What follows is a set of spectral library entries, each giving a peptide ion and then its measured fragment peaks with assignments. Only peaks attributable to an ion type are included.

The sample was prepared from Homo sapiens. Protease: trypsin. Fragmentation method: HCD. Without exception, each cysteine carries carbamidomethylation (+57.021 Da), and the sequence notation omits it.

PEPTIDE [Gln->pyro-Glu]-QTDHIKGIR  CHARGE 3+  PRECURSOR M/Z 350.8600
-----
Peak: 110.0734, Intensity: 324 "immonium H"
Peak: 143.1202, Intensity: 104 "int GI-28"
Peak: 158.0949, Intensity: 57 "y1-17"
Peak: 171.1152, Intensity: 44 "int GI"
Peak: 175.1217, Intensity: 330 "y1"
Peak: 185.0947, Intensity: 124 "a2"
Peak: 195.0793, Intensity: 72 "b2-18"
Peak: 213.0898, Intensity: 64 "b2"
Peak: 223.1591, Intensity: 108 "int HI-28"
Peak: 225.1011, Intensity: 65 "int DH-28"
Peak: 228.6538, Intensity: 23 "y4-17^2+"
Peak: 237.1671, Intensity: 25 "y4^2+"
Peak: 251.1531, Intensity: 52 "int HI"
Peak: 253.0968, Intensity: 212 "int DH"
Peak: 271.1801, Intensity: 14 "y2-17"
Peak: 288.2075, Intensity: 84 "y2"
Peak: 310.1075, Intensity: 12 "b3-18"
Peak: 328.2027, Intensity: 22 "y3-17"
Peak: 336.1349, Intensity: 13 "int TDH-18"
Peak: 345.2297, Intensity: 999 "y3"
Peak: 354.1468, Intensity: 20 "int TDH"
Peak: 362.2398, Intensity: 66 "y6^2+"
Peak: 366.1823, Intensity: 58 "int DHI"
Peak: 419.7565, Intensity: 13 "y7^2+"
Peak: 437.1847, Intensity: 398 "a4"
Peak: 447.1712, Intensity: 43 "b4-18"
Peak: 456.3020, Intensity: 17 "y4-17"
Peak: 465.1801, Intensity: 434 "b4"
Peak: 473.3276, Intensity: 360 "y4"
Peak: 550.2672, Intensity: 104 "a5"
Peak: 578.2659, Intensity: 83 "b5"
Peak: 586.4135, Intensity: 198 "y5"
-----
P(correct): 0.90